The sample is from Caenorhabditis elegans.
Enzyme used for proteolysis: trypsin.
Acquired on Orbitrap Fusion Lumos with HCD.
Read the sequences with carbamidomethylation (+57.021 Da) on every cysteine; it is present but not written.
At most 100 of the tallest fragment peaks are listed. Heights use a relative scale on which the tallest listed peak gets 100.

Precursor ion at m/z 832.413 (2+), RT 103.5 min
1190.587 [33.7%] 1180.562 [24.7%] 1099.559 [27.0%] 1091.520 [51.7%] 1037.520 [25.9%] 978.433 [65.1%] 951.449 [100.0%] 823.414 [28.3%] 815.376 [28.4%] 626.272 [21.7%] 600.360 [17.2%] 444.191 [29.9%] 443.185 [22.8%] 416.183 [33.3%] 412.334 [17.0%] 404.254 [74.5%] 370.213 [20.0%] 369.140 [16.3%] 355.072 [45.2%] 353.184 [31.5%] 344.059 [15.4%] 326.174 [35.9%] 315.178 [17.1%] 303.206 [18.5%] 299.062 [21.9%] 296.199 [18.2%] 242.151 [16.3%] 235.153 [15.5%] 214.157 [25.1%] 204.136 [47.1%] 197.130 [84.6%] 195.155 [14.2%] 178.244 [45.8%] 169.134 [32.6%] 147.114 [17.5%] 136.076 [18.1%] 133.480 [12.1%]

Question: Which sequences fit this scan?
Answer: QLQQEEDEFITVGK, 99%

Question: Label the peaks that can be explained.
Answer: y1+ 147.11, y2+ 204.14, a2+ 214.16, b2+ 242.15, y3+ 303.21, b3-NH3+ 353.18, b3+ 370.21, y4+ 404.25, p-H2O++ 823.41, y9+ 1037.52